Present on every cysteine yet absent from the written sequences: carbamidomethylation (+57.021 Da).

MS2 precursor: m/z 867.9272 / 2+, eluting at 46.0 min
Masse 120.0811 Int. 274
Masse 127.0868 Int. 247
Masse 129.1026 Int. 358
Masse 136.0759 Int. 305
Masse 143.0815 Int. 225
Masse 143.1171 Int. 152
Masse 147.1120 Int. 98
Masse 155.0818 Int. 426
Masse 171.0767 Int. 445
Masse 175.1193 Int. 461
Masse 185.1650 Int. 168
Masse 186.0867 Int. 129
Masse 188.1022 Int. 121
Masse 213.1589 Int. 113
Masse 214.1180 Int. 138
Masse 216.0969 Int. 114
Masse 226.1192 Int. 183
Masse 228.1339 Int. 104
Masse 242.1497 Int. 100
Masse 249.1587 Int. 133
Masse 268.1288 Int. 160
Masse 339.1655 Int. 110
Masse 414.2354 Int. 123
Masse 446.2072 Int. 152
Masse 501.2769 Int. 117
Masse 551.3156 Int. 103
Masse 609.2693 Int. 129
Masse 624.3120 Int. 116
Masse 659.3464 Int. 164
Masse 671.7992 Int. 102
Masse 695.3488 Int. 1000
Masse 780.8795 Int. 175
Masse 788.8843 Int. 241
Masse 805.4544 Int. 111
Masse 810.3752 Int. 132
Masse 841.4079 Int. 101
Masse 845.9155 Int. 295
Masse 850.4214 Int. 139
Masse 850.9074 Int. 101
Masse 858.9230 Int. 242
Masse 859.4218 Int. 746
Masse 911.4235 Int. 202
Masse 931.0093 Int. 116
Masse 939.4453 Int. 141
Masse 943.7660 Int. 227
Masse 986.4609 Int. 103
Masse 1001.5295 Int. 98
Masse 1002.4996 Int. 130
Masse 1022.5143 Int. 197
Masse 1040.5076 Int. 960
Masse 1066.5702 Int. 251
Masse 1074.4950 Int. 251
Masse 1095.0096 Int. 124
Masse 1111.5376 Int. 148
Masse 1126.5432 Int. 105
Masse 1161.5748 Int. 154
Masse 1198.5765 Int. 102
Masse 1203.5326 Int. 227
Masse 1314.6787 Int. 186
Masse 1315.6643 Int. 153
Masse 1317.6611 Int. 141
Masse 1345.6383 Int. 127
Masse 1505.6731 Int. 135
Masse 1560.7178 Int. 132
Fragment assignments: 175.1193 (y1); 624.3120 (y5); 695.3488 (y6); 810.3752 (y7); 911.4235 (y8); 1074.4950 (y9); 1203.5326 (y10); 213.1589 (b2); 1040.5076 (b8); 1111.5376 (b9); 1198.5765 (b10); 1345.6383 (b11); 780.8795 (b13++); 671.7992 (y11-NH3++); 1505.6731 (y12-NH3); 185.1650 (a2); 858.9230 (parent-H2O++); 859.4218 (parent-NH3++); 188.1022 (internal TN-CO); 216.0969 (internal TN); 120.0811 (imm(F)); 136.0759 (imm(Y))
Matches:
  LVYREYTDASFTNR | 0.99
Calculated monoisotopic mass: 1733.8373 Da
Mass error: +1.5 ppm
Explained intensity: 47%
Bond coverage: 10 of 13
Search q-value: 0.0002
Protein's organism: Homo sapiens
Observed mass: 1733.840 Da
Stretches of unproven order: L1-V2, Y3-R4, T12-N13

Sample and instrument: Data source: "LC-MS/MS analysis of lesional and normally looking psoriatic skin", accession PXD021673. Taxon: Homo sapiens. Digestion enzyme: trypsin. Run on Q Exactive, fragmented with HCD.